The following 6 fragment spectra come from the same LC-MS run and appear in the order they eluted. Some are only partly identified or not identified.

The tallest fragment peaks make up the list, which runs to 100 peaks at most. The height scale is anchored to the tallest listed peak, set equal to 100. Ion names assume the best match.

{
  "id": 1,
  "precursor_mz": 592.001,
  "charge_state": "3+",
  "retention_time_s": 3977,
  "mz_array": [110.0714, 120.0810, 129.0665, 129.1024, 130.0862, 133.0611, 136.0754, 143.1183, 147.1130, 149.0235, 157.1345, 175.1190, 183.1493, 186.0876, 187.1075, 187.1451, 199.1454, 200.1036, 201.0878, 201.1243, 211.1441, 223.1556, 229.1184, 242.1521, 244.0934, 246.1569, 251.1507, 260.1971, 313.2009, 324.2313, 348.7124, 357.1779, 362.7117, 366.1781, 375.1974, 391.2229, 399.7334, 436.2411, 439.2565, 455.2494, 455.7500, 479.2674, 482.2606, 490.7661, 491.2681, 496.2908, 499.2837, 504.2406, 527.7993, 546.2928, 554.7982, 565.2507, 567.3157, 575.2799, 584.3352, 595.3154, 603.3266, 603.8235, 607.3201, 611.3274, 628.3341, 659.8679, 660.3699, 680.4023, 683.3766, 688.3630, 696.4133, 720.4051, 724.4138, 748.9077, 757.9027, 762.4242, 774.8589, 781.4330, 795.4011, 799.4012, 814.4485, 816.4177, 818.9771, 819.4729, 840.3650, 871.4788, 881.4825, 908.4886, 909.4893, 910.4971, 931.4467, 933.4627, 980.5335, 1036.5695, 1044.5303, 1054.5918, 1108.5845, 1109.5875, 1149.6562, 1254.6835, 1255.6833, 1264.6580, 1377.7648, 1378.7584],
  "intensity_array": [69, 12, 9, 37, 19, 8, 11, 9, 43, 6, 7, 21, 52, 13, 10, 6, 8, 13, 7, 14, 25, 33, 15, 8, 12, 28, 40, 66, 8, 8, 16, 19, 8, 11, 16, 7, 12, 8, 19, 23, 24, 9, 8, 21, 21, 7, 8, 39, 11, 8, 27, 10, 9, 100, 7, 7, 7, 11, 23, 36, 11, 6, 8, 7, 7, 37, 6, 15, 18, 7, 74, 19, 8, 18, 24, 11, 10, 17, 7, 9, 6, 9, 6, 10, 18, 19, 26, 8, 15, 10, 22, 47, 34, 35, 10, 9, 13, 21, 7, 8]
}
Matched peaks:
m/z 147.1130: y1 +K
m/z 260.1971: y2 +L
m/z 1054.5918: y9
m/z 527.7993: y9(2+)
m/z 584.3352: y10(2+) +L
m/z 762.4242: y13(2+) +DLQ
m/z 251.1507: b2 +HL
m/z 366.1781: b3 +D
m/z 479.2674: b4 +L
m/z 607.3201: b5 +Q
m/z 720.4051: b6 +L
m/z 757.9027: b13(2+)
m/z 814.4485: b14(2+) +L
m/z 129.1024: y1-18
m/z 130.0862: y1-17
m/z 1149.6562: y10-18
m/z 223.1556: a2
m/z 357.1779: internal DLQ
m/z 496.2908: internal LRPE
m/z 110.0714: H immonium
Assignment: HLDLQLPSLRPEDLK
Reliability: 0.99
Explained intensity: 32%; Bond coverage: 7 of 14; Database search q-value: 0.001

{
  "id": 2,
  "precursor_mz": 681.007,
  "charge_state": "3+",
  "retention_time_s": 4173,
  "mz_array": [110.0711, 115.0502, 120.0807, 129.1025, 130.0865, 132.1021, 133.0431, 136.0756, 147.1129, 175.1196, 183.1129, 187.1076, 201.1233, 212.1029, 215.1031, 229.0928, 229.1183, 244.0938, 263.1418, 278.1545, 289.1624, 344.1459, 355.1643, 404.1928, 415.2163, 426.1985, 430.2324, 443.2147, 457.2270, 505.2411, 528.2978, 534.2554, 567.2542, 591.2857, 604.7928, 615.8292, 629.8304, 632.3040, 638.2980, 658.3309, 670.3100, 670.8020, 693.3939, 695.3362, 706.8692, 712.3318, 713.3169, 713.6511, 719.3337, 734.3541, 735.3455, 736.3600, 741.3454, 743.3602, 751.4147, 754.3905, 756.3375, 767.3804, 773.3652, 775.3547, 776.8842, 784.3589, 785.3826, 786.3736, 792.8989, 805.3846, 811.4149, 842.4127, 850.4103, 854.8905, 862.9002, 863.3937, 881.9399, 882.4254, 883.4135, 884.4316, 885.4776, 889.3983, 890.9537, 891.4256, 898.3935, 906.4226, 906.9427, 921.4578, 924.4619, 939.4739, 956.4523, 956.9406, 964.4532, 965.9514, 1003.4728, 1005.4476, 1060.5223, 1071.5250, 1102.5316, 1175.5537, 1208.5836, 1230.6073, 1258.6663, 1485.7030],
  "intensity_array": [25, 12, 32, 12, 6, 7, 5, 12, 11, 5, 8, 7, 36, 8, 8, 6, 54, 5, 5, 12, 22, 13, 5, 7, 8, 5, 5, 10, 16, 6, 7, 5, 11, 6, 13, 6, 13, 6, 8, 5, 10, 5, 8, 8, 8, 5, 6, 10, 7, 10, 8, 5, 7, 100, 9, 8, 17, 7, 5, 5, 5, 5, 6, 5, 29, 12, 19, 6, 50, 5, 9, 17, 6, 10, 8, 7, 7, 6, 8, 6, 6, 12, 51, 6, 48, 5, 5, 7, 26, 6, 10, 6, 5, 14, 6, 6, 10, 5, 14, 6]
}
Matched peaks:
m/z 147.1129: y1 +K
m/z 278.1545: y2 +M
m/z 415.2163: y3 +H
m/z 528.2978: y4 +L
m/z 754.3905: y6 +PE
m/z 811.4149: y7 +G
m/z 939.4739: y8 +Q
m/z 1175.5537: y10 +D[Cation:Na]V
m/z 1485.7030: y13 +PNV
m/z 743.3602: y13(2+)
m/z 792.8989: y14(2+) +V
m/z 850.4103: y15(2+) +D
m/z 906.9427: y16(2+) +I
m/z 964.4532: y17(2+) +D
m/z 229.1183: b2 +LD
m/z 457.2270: b4 +ID
m/z 767.3804: b7 +VPN
m/z 1003.4728: b9 +VD[Cation:Na]
m/z 1102.5316: b10 +V
m/z 1230.6073: b11 +Q
m/z 882.4254: b16(2+)
m/z 129.1025: y1-18
m/z 130.0865: y1-17
m/z 921.4578: y8-18
m/z 734.3541: y13-18(2+)
m/z 201.1233: a2
m/z 187.1076: internal DV-28
m/z 212.1029: internal PN
m/z 215.1031: internal DV
m/z 344.1459: internal DID
m/z 426.1985: internal DVPN
m/z 443.2147: internal DIDV
m/z 110.0711: H immonium
Assignment: LDIDVPNVDVQGPELHMK and a sodium ion in place of a proton (+21.982 Da), position not fixed by the fragments
Reliability: 0.90

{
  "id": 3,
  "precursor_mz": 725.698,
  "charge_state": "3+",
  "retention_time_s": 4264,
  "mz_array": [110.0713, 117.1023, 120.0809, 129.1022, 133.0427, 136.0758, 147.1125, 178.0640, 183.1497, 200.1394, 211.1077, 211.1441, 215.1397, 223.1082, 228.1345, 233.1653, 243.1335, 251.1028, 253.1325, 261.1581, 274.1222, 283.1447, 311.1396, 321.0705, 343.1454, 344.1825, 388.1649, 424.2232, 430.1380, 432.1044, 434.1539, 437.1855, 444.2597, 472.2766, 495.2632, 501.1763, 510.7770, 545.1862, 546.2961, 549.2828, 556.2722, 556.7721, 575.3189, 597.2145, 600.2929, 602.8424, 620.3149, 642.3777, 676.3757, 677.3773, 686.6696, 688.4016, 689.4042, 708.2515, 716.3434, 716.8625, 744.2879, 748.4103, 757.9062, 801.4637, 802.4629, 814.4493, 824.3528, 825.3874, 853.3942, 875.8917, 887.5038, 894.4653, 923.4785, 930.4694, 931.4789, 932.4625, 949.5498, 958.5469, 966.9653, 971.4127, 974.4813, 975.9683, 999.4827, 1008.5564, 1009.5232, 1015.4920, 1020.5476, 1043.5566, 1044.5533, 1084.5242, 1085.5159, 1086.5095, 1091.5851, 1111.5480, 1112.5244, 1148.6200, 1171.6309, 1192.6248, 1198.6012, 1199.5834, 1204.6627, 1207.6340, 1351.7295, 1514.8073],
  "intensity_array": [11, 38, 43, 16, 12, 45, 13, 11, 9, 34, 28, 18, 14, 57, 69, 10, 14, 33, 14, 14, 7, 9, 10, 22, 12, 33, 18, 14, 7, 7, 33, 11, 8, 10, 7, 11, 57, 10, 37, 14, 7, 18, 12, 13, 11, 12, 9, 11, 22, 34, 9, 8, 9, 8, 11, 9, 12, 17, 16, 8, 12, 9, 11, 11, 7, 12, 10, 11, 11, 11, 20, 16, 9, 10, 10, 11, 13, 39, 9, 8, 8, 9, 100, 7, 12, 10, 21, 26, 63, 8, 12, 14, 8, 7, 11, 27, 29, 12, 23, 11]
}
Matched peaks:
m/z 344.1825: y3 +PLD
m/z 472.2766: y4 +K
m/z 642.3777: y6 +GL
m/z 923.4785: y9 +SGH
m/z 1020.5476: y10 +P
m/z 510.7770: y10(2+)
m/z 1091.5851: y11 +A
m/z 546.2961: y11(2+)
m/z 1204.6627: y12 +I
m/z 602.8424: y12(2+)
m/z 1351.7295: y13 +F
m/z 676.3757: y13(2+)
m/z 1514.8073: y14 +Y
m/z 757.9062: y14(2+)
m/z 814.4493: y15(2+) +L
m/z 894.4653: y16(2+) +C[Carbamidomethyl]
m/z 974.4813: y17(2+) +C[Carbamidomethyl]
m/z 228.1345: b2 +VQ
m/z 388.1649: b3 +C[Carbamidomethyl]
m/z 824.3528: b6 +C[Carbamidomethyl]LY
m/z 971.4127: b7 +F
m/z 211.1077: b2-17
m/z 200.1394: a2
m/z 183.1497: internal PL-28
m/z 211.1441: internal PL
m/z 233.1653: internal FI-28
m/z 261.1581: internal FI
m/z 274.1222: internal C[Carbamidomethyl]L
m/z 283.1447: internal YF-28
m/z 311.1396: internal YF
m/z 321.0705: internal C[Carbamidomethyl]C[Carbamidomethyl]
m/z 424.2232: internal LYF
m/z 434.1539: internal C[Carbamidomethyl]C[Carbamidomethyl]L
m/z 437.1855: internal C[Carbamidomethyl]LY
m/z 495.2632: internal YFIA
m/z 549.2828: internal PSGHGL
m/z 597.2145: internal C[Carbamidomethyl]C[Carbamidomethyl]LY
m/z 110.0713: H immonium
m/z 120.0809: F immonium
m/z 133.0427: C(cam) immonium
m/z 136.0758: Y immonium
Assignment: VQC[Carbamidomethyl]C[Carbamidomethyl]LYFIAPSGHGLKPLD
Reliability: 0.99
Explained intensity: 53%; Bond coverage: 12 of 18; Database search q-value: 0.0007

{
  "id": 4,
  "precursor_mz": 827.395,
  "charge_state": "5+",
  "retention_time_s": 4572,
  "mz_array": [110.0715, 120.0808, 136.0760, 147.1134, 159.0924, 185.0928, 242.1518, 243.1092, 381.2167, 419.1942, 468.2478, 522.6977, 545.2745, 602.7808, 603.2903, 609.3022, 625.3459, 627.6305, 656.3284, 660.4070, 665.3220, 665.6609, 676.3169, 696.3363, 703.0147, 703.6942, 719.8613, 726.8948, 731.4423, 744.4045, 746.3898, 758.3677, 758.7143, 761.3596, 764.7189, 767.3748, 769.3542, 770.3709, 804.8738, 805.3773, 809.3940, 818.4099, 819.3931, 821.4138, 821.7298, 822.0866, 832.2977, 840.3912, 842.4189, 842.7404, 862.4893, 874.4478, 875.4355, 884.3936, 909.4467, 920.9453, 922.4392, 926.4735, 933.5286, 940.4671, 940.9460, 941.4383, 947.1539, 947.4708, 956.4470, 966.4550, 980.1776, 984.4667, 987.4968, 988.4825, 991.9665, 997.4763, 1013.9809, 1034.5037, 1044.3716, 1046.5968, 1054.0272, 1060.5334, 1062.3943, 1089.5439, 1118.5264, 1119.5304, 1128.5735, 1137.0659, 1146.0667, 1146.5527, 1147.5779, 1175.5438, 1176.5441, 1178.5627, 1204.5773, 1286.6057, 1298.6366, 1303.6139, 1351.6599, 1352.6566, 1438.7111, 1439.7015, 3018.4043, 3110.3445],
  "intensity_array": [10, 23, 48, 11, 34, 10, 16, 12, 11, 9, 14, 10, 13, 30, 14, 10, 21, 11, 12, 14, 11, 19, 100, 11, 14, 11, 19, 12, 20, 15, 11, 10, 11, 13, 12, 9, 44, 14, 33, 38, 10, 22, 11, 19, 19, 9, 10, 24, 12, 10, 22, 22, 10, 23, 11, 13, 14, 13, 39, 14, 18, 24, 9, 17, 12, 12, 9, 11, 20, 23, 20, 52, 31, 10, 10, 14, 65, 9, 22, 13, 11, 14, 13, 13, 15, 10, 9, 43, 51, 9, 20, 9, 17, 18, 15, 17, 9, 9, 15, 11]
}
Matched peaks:
m/z 625.3459: y5
m/z 926.4735: y8 +N[Deamidated]SV
m/z 1089.5439: y9 +Y
m/z 545.2745: y9(2+)
m/z 1204.5773: y10 +D
m/z 602.7808: y10(2+)
m/z 1351.6599: y11 +F
m/z 676.3169: y11(2+)
m/z 769.3542: y12(2+) +W
m/z 804.8738: y13(2+) +A
m/z 840.3912: y14(2+) +A
m/z 1013.9809: y17(2+) +PSY
m/z 884.3936: b15(2+)
m/z 940.9460: b16(2+) +I
m/z 627.6305: b16(3+)
m/z 997.4763: b17(2+) +I
m/z 665.3220: b17(3+)
m/z 1054.0272: b18(2+) +I
m/z 703.0147: b18(3+)
m/z 1146.0667: b20(2+) +PS
m/z 842.4189: b22(3+) +YA
m/z 1298.6366: b23(2+) +A
m/z 909.4467: y8-17
m/z 956.4470: y16-18(2+)
m/z 1118.5264: y19-17(2+)
m/z 988.4825: b17-18(2+)
m/z 1137.0659: b20-18(2+)
m/z 185.0928: internal PS
m/z 419.1942: internal PSYA
m/z 110.0715: H immonium
m/z 120.0808: F immonium
m/z 136.0760: Y immonium
m/z 159.0924: W immonium
m/z 665.6609: b17(3+) isotope
m/z 805.3773: y13(2+) isotope
m/z 1352.6566: y11 isotope
Assignment: NPDLHEDNVTEQTHHIIIPSYAAWFDYN[Deamidated]SVHAIER
Reliability: 0.80

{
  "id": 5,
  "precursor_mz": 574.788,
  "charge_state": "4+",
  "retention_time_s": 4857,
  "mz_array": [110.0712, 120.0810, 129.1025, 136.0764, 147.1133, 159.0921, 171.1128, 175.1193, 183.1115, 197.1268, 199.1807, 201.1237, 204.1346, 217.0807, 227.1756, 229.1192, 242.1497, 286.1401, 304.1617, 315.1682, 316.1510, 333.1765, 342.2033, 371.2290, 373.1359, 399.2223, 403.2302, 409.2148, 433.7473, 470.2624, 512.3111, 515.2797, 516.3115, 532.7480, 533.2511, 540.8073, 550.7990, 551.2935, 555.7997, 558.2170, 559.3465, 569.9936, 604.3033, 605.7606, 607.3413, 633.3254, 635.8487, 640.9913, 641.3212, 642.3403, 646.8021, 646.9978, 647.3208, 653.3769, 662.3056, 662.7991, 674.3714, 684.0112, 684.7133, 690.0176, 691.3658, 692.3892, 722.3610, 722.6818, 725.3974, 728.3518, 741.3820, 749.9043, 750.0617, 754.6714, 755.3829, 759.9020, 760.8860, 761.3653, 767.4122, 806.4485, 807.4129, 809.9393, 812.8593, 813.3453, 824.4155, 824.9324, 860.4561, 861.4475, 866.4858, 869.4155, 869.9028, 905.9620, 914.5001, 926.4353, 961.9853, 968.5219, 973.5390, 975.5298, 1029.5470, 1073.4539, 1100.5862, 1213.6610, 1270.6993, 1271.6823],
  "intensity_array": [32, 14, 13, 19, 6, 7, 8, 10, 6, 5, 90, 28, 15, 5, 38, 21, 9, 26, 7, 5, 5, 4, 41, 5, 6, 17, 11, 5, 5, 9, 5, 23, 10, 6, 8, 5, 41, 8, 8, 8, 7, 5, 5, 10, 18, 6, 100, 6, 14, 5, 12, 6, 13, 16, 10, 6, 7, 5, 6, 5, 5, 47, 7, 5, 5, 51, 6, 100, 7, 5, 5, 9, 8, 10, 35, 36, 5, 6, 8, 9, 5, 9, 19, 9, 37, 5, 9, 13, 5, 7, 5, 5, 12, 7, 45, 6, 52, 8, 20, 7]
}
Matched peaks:
m/z 147.1133: y1 +K
m/z 204.1346: y2 +G
m/z 333.1765: y3 +E
m/z 559.3465: y5 +LL
m/z 674.3714: y6 +D
m/z 860.4561: y7 +W
m/z 973.5390: y8 +L
m/z 555.7997: y9(2+) +H
m/z 691.3658: y12(2+) +ASI
m/z 759.9020: y13(2+) +H
m/z 824.4155: y14(2+) +E
m/z 905.9620: y15(2+) +Y
m/z 604.3033: y15(3+)
m/z 646.9978: y16(3+) +Q
m/z 690.0176: y17(3+) +E
m/z 728.3518: y18(3+) +N[Deamidated]
m/z 229.1192: b2 +LN[Deamidated]
m/z 1073.4539: b9
m/z 662.3056: b11(2+) +IH
m/z 129.1025: y1-18
m/z 315.1682: y3-18
m/z 316.1510: y3-17
m/z 201.1237: a2
m/z 342.2033: internal DLL
m/z 373.1359: internal N[Deamidated]EQ
m/z 110.0712: H immonium
m/z 136.0764: Y immonium
m/z 159.0921: W immonium
Assignment: LN[Deamidated]EQYEHASIHLWDLLEGK
Reliability: 0.98
Explained intensity: 25%; Bond coverage: 16 of 18; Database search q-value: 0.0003

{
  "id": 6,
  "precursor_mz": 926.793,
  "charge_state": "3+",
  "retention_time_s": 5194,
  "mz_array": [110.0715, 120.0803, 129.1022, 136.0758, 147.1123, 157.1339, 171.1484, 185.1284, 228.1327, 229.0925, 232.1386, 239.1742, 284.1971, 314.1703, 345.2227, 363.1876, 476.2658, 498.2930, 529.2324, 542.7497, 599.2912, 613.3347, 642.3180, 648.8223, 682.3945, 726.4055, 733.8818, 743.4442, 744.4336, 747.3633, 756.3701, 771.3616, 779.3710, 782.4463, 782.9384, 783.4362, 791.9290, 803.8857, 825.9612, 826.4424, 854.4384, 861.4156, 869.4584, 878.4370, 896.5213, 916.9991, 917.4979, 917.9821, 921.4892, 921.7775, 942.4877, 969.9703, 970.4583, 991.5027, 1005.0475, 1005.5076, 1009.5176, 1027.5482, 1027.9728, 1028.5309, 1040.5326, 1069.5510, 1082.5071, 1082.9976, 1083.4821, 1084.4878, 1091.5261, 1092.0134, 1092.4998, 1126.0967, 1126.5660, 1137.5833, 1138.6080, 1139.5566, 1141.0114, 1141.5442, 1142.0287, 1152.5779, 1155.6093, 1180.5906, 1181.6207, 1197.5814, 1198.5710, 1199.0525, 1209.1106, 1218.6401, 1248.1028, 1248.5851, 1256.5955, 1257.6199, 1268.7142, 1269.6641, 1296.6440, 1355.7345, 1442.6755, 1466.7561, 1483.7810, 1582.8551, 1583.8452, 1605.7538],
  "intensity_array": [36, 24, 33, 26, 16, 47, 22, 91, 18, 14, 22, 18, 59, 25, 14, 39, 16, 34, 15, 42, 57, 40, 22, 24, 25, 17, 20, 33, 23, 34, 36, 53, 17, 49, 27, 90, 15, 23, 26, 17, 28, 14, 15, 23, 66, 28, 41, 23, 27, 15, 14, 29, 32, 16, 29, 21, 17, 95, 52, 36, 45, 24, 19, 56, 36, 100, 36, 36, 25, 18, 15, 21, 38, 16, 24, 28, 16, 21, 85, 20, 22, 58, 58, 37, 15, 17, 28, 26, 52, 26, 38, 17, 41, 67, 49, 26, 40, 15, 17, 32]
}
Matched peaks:
m/z 232.1386: y2 +GR
m/z 345.2227: y3 +I
m/z 682.3945: y6 +HSL
m/z 854.4384: y8 +GD
m/z 1040.5326: y9 +W
m/z 1256.5955: y11 +TD
m/z 1442.6755: y12 +W
m/z 1605.7538: y13 +Y
m/z 969.9703: y16(2+) +GYL
m/z 1198.5710: y20(2+)
m/z 1248.1028: y21(2+) +V
m/z 185.1284: b2 +AL
m/z 284.1971: b3 +V
m/z 498.2930: b5 +VD
m/z 1082.5071: y18-18(2+)
m/z 1082.9976: y18-17(2+)
m/z 1155.6093: b11-18
m/z 157.1339: a2
m/z 314.1703: internal VVD
m/z 110.0715: H immonium
m/z 136.0758: Y immonium
Assignment: ALVVDVQN[Deamidated]GYLYWTDWGDHSLIGR
Reliability: 0.95
Explained intensity: 27%; Bond coverage: 13 of 23

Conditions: Organism: Mus musculus. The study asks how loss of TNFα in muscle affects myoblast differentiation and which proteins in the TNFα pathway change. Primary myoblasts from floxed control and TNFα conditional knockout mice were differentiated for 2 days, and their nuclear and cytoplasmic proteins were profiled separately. Conditions of this sample: material: primary myoblasts; genotype: floxed control (Tnf flox); time: 2 days differentiation; extract: nuclear protein fraction. The protein sample was treated with trypsin for digestion. Spectra were acquired by HCD fragmentation; the instrument was Orbitrap Exploris 480.